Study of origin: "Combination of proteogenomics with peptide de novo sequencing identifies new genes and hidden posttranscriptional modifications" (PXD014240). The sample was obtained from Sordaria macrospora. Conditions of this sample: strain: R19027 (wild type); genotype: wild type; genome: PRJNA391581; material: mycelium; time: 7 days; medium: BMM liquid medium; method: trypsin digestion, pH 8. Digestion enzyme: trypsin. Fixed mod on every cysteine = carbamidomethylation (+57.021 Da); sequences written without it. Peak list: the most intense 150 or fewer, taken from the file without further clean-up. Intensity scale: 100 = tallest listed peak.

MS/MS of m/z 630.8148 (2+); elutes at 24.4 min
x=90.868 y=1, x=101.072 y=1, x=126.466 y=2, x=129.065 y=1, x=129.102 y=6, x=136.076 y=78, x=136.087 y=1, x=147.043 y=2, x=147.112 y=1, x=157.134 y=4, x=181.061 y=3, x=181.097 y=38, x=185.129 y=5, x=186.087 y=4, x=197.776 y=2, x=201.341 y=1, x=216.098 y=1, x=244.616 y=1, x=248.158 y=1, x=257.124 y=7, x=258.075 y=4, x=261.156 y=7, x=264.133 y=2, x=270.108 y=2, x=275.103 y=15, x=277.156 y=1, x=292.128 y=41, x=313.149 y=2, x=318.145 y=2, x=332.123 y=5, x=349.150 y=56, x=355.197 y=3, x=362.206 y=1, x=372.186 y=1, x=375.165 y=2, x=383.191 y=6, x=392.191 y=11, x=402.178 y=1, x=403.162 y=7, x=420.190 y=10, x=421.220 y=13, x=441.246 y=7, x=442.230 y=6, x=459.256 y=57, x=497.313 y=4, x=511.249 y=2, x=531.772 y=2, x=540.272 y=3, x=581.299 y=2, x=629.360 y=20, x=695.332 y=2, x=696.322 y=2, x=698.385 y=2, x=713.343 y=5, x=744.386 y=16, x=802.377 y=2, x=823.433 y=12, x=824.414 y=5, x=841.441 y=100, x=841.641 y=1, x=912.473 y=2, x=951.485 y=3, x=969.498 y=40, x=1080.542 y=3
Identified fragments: 147.112 y(1) +K, 261.156 y(2) +N, 362.206 y(3) +T, 459.256 y(4) +P, 744.386 y(7) +N[+0.9840]GL, 841.441 y(8) +P, 421.220 y(8)^2, 912.473 y(9) +A, 969.498 y(10) +G, 292.128 b(2) +YQ, 349.150 b(3) +G, 420.190 b(4) +A, 802.377 b(8), 129.102 y(1)-18, 441.246 y(4)-18, 442.230 y(4)-17, 823.433 y(8)-18, 824.414 y(8)-17, 951.485 y(10)-18, 1080.542 y(11)-17, 540.272 y(11)-18^2, 275.103 b(2)-17, 332.123 b(3)-17, 402.178 b(4)-18, 403.162 b(4)-17, 264.133 a(2), 392.191 a(4), 129.065 internal GA, 186.087 internal QG, 216.098 internal TN, 257.124 internal QGA, 270.108 internal PN[+0.9840]G, 313.149 internal PTN, 383.191 internal PN[+0.9840]GL, 136.076 immonium Y
Best candidate: YQGAPN[+0.9840]GLPTNK
Probability correct: 90%
Competing matches: none
Modified residues: deamidation on N6
Formula: C55H85N15O19
Mass error: +0.3 ppm
Share of listed intensity explained: 82%
Bonds covered: 8 of 11
Protein: laccase (SMACR_06098, A0A8S8ZT16)
Species: Sordaria macrospora
Residues whose order the peaks leave open: Y1-Q2, N6-L8